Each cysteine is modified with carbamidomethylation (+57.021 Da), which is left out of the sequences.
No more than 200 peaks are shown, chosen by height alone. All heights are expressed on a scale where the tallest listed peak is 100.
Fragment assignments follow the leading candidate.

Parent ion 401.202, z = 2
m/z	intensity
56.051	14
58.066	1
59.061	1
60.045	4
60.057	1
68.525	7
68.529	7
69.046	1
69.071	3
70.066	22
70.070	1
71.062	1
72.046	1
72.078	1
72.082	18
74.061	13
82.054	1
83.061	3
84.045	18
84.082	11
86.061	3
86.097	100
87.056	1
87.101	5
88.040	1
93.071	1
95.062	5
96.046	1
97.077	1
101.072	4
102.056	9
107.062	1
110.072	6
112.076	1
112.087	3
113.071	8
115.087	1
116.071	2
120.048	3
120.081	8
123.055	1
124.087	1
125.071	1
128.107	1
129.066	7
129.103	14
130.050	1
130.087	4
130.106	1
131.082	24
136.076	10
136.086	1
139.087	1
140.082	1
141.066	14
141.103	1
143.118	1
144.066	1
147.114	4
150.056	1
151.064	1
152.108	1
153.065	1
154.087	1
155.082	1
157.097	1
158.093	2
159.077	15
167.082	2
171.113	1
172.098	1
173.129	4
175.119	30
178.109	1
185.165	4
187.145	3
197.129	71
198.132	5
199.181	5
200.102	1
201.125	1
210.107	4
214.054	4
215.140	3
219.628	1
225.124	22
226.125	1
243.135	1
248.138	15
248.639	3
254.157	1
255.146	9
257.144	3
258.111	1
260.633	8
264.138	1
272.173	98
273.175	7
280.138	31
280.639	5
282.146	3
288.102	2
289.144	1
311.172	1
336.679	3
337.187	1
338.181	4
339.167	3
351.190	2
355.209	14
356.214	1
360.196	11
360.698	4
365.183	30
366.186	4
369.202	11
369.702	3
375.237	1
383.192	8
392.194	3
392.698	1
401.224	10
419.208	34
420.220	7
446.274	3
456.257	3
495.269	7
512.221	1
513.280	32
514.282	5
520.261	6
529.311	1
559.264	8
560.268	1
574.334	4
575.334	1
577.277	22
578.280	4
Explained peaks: y1 = 175.119, y2 = 272.173, y3 = 419.208, y4 = 520.261, y4++ = 260.633, y5 = 577.277, y5++ = 289.144, b2 = 225.124, b3 = 282.146, b4 = 383.192, y1-NH3 = 158.093, y2-NH3 = 255.146, y3-CH4SO = 355.209, y4-CH4SO = 456.257, y5-CH4SO = 513.280, y5-H2O = 559.264, y5-CH4SO++ = 257.144, y5-H2O++ = 280.138, y6-H2O++ = 336.679, b3-H2O = 264.138, b4-H2O = 365.183, b5-H2O = 512.221, a1 = 84.045, a2 = 197.129, parent-CH4SO++ = 369.202, parent-H2O++ = 392.194, int(GT-CO) = 131.082, int(GT-H2O) = 141.066, int(LG-CO) = 143.118, int(GT) = 159.077, int(LG) = 171.113, P immonium = 70.066, T immonium = 74.061, L/I immonium = 86.097, Q immonium = 101.072, R-NH3 immonium = 112.087, L/I immonium iso1 = 87.101, a2 iso1 = 198.132, b2 iso1 = 226.125, y2 iso1 = 273.175, y5-H2O++ iso1 = 280.639, y3-CH4SO iso1 = 356.214, b4-H2O iso1 = 366.186, parent-CH4SO++ iso1 = 369.702, parent-H2O++ iso1 = 392.698, y5-CH4SO iso1 = 514.282, y5-H2O iso1 = 560.268, y5 iso1 = 578.280
Best hit: [-17.0265]-QLGTM[+15.9949]PR
Confidence: very high
Modified residues: cyclisation to pyroglutamate on the N-terminus and oxidation on M5
Theoretical neutral mass: 800.3851 Da
Bond coverage: 5 of 6
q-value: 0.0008
Source protein: Glial fibrillary acidic protein (Gfap, P03995)
Location: 27-33
Protein's organism: Mus musculus
Residues whose order the peaks leave open: Q1-L2

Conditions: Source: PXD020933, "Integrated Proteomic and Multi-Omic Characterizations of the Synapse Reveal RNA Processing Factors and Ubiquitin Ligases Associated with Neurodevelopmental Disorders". Species listed for the study: Homo sapiens and Mus musculus. Experimental condition: material: cortex; genotype: wild type; treatment: immunoprecipitation with anti-CUL3; time: adult; extract: immunoprecipitate. Protease used: trypsin. Fragment spectra were generated by HCD and measured on Q Exactive.